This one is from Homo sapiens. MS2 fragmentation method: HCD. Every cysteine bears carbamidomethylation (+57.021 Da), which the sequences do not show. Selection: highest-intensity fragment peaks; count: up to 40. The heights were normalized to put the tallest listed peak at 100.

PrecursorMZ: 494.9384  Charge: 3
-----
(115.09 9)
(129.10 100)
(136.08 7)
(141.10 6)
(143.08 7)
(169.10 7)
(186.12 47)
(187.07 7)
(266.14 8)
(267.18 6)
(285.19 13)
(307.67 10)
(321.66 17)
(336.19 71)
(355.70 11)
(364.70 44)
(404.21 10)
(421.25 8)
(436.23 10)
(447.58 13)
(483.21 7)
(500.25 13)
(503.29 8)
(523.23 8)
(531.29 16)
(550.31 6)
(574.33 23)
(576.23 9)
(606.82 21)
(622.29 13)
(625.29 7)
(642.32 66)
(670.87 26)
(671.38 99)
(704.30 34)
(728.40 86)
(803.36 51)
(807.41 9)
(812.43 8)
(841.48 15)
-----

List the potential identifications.
AAKGEGQLGPAERAK (confidence 99%)

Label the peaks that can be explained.
y1-H2O 129.10
y6 671.38
y7 728.40
y6(2+) 336.19
b7 642.32
int(KG) 186.12
y7(2+) 364.70
y13(2+) 670.87
y5 574.33
y12(2+) 606.82
b7(2+) 321.66
y8 841.48
y13(3+) 447.58
y7-H2O(2+) 355.70
a2 115.09
b9 812.43
y8(2+) 421.25
y4 503.29
b7-NH3 625.29
b2 143.08
int(PA) 169.10
int(GE) 187.07
int(PA-CO) 141.10